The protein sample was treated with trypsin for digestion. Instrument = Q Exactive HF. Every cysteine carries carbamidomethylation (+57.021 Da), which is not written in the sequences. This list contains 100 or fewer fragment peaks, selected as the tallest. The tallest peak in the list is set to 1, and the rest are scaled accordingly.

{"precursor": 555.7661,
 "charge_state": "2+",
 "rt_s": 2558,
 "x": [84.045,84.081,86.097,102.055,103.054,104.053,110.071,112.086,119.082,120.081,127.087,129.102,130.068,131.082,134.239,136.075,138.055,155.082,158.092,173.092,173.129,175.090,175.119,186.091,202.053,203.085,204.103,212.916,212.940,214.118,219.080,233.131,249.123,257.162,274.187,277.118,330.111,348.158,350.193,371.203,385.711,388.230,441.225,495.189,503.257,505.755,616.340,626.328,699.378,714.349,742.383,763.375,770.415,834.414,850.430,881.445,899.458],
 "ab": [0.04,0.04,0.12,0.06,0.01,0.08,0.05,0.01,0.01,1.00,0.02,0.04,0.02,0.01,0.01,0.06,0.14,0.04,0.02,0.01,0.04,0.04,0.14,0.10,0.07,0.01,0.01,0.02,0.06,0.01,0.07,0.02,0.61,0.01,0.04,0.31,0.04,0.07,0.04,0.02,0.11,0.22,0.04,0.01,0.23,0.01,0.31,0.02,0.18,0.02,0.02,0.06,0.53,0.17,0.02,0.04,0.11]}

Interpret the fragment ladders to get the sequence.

The precursor sits at m/z 555.7661 with charge 2+, so the neutral mass is 1109.518 Da.

y series, C-terminal residue first, counted from water plus a proton (19.018):
y1 175.119: +156.101 = R
y2 274.187: +99.068 = V
y3 388.230: +114.043 = N
y4 503.257: +115.027 = D
y5 616.340: +113.083 = L/I
y6 763.375: +147.035 = M(+15.99)
y7 834.414: +71.039 = A
The gap from the last y ion to the whole peptide (MH+) is 276.11, which corresponds to perhaps E + F (order unknown)

b series from the N-terminal end, starting value H+ (1.007):
b2 277.118: +276.111 = perhaps E + F (order unknown)
b3 348.158: +71.040 = A
b4 495.189: +147.031 = M(+15.99)

So far the sequence reads [276.111]AM(ox)LDNVR, with masses in place of the unread parts. Any L could be I.

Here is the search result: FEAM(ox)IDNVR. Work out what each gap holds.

FE accounts for the 276.111 gap (calc. 276.111).
Whole peptide: calculated 1109.518 Da, measured 1109.518.

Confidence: firm, 99%
Marked peaks:
84.045 imm E-H2O
86.097 imm L/I
102.055 imm E
104.053 imm M
112.086 imm R-NH3
120.081 imm F
158.092 y1-NH3
175.119 y1
214.118 NV internal
219.080 AM(ox) internal
249.123 a2
257.162 y2-NH3
274.187 y2
277.118 b2
348.158 b3
371.203 y3-NH3
388.230 y3
495.189 b4
503.257 y4
616.340 y5
699.378 y6-CH4SO
763.375 y6
770.415 y7-CH4SO
834.414 y7
899.458 y8-CH4SO